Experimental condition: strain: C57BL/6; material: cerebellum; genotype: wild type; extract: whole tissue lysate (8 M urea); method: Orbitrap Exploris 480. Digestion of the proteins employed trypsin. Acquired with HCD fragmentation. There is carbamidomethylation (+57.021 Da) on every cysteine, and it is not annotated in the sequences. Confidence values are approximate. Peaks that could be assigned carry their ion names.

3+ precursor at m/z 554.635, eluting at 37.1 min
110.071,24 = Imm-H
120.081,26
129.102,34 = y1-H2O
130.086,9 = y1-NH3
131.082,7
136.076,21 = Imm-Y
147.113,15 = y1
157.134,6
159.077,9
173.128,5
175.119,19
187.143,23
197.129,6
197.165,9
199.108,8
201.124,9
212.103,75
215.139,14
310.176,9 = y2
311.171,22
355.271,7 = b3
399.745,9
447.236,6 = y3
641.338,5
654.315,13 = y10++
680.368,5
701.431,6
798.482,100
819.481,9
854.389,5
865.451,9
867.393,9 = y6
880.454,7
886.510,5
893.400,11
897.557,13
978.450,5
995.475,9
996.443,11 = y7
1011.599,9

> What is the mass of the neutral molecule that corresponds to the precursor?
1660.883 Da, calculated as (m/z − 1.00728) × 3.

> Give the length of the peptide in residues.
13 residues in total.

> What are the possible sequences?
KIIPTLEEYQHYK
Match confidence: 0.99

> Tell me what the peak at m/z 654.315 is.
At m/z 654.315: y10++, corresponding to the last 10 residues (PTLEEYQHYK), charge 2+.

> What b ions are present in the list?
b3.

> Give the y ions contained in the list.
y1, y2, y3, y6, y7 and y10.

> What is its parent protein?
Isoform 3 of Heterogeneous nuclear ribonucleoprotein K (HNRNPK, P61978-3, Homo sapiens), residues 103 to 115 (not unique: other genes encoding it, 3).